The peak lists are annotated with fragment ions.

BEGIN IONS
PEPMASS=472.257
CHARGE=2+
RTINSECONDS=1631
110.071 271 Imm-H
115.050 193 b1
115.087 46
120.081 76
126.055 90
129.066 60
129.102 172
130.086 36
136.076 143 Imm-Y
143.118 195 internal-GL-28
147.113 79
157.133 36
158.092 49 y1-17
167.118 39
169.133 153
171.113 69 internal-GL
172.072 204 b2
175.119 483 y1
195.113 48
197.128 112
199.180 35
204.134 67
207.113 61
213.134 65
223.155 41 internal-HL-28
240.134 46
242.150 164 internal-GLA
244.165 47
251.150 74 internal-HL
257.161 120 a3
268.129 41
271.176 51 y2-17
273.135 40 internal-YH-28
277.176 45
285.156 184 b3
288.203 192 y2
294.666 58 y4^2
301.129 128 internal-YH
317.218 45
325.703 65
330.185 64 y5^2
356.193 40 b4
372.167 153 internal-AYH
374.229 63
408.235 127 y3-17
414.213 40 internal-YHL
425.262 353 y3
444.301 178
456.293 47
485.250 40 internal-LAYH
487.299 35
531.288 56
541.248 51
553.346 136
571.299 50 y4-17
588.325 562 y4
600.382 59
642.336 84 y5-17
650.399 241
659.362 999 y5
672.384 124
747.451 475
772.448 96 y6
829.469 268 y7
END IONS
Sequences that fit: {"[Carbamyl]-AGLAYHLR": 0.90}
Cleavages seen: 7 of 7
From protein: Zinc finger protein 512 (ZNF512, Q96ME7)
Protein positions: 300-307
Stretches of unproven order: none

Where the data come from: Taxon: Homo sapiens. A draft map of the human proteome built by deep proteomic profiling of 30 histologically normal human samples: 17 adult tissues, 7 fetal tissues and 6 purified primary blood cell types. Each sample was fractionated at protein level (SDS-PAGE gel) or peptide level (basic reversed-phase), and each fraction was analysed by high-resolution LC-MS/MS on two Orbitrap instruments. Experimental condition: clinical group: histologically normal; time: adult; material: CD4+ T cells; extract: basic reversed-phase peptide fractionation; method: basic reversed-phase fractionation, LTQ Orbitrap Velos; fraction: 06. Proteolysis: trypsin. Spectra were acquired by HCD fragmentation.